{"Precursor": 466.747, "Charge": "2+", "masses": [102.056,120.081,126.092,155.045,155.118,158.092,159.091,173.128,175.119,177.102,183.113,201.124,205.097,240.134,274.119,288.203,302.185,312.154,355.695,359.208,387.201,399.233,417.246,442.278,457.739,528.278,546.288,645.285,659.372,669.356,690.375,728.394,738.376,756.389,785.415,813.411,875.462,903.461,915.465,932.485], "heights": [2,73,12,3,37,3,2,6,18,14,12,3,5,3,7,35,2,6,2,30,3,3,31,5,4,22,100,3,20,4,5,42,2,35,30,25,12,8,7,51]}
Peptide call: IC(cam)LEQ(deam)LR [confident]
PTMs: carbamidomethylation on C2 and deamidation on Q5
Molecular formula: C39H69N11O13S
Monoisotopic mass: 931.4797 Da
Explained intensity: 48%
Bonds covered: 5 of 6
Protein: E3 ubiquitin-protein ligase TRIM56 (TRIM56, Q9BRZ2)
Taxon: Homo sapiens
Observed mass: 931.479 Da
Order not fixed by the main ion series: I1-C2
Marked peaks: {"102.056": "immonium E", "158.092": "y1-NH3", "175.119": "y1", "274.119": "b2", "288.203": "y2", "359.208": "a3", "399.233": "y3-H2O", "417.246": "y3", "457.739": "p-H2O++", "528.278": "y4-H2O", "546.288": "y4", "645.285": "b5", "659.372": "y5", "932.485": "p"}

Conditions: Sample species: Homo sapiens. Sample conditions: strain: HCT116; material: cells; treatment: DSP crosslinking; extract: immunoprecipitation, on-bead tryptic digest. Proteolysis was carried out with trypsin. Note that the instrument was Q Exactive Plus. These are deconvoluted peaks, so an ion of higher charge, the precursor included, can appear at its 1+ m/z.